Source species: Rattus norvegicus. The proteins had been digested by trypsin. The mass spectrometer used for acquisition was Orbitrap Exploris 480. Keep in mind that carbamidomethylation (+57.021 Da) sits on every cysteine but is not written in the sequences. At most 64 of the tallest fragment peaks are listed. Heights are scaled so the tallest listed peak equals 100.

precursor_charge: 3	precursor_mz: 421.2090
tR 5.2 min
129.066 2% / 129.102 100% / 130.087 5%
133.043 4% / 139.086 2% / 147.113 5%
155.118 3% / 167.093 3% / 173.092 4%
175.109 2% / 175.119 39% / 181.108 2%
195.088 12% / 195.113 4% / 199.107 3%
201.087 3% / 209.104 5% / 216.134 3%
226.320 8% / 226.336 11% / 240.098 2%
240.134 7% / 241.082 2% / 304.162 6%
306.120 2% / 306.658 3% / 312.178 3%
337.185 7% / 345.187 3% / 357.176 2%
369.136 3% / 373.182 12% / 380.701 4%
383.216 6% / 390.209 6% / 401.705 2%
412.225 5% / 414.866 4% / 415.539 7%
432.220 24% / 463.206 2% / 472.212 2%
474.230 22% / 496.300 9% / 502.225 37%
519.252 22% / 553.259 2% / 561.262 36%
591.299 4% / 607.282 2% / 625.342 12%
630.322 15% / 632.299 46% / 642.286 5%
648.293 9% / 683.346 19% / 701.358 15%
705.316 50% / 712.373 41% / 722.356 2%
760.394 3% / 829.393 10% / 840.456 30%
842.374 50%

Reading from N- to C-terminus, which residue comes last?
R, that is, arginine.

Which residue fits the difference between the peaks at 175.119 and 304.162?
The gap amounts to 129.043; the matching residue is glutamate (E) at residue mass 129.043.

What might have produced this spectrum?
RESEKAEQER, 99%

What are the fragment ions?
632.299 is y5 | 175.119 is y1 | 502.225 is b4 | 561.262 is y4 | 432.220 is y3 | 474.230 is a4 | 683.346 is b6-H2O | 630.322 is b5 | 701.358 is b6 | 373.182 is b3 | 304.162 is y2 | 380.701 is y6++ | 345.187 is a3 | 760.394 is y6 | 306.658 is b5-H2O++ | 553.259 is y9++

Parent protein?
Epidermal growth factor receptor substrate 15-like 1 (Eps15l1, A0A8I6A726), residues 891 to 900.

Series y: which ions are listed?
y1, y2, y3, y4, y5, y6 and y9.

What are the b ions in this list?
b3, b4, b5 and b6.